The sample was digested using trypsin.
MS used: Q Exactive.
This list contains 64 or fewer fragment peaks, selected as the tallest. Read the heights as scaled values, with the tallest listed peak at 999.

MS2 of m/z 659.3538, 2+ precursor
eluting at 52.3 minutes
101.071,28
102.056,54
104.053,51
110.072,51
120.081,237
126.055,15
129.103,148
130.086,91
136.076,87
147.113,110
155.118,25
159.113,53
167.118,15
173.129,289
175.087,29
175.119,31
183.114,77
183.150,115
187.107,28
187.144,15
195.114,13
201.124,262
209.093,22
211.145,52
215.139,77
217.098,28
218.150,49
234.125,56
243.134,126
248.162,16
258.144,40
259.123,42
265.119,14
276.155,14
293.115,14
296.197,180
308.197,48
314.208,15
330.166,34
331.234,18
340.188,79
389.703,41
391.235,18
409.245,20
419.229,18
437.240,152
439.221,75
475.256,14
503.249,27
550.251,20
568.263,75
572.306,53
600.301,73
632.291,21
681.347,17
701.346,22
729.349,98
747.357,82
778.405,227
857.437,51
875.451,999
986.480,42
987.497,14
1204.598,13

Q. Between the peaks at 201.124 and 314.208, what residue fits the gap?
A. A difference of 113.084 is observed; it matches leucine or isoleucine (L/I), residue mass 113.084.

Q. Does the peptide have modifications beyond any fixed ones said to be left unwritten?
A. No modification to report.

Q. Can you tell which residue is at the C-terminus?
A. Lysine, K.

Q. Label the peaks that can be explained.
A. 147.113 y1 | 276.155 y2 | 439.221 y3 | 568.263 y4 | 681.347 y5 | 778.405 y6 | 389.703 y6^2+ | 875.451 y7 | 1204.598 y10 | 201.124 b2 | 314.208 b3 | 129.103 y1-H2O | 130.086 y1-NH3 | 258.144 y2-H2O | 550.251 y4-H2O | 857.437 y7-H2O | 986.480 y8-H2O | 183.114 b2-H2O | 296.197 b3-H2O | 173.129 a2 | 167.118 int(PP-CO) | 183.150 int(PI-CO) | 195.114 int(PP) | 211.145 int(PI) | 215.139 int(LE-CO) | 243.134 int(LE) | 265.119 int(EY-CO) | 293.115 int(EY) | 308.197 int(PPI) | 330.166 int(SLE) | 340.188 int(LEP) | 437.240 int(LEPP) | 503.249 int(PIEY) | 600.301 int(PPIEY) | 632.291 int(PIEYE) | 729.349 int(PPIEYE) | 102.056 imm E | 136.076 imm Y

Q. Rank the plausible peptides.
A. LSLEPPIEYEK - 99%

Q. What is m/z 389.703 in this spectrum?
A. The peak at m/z 389.703 is the ion y6^2+, which here means the last 6 residues (PIEYEK), charge 2+.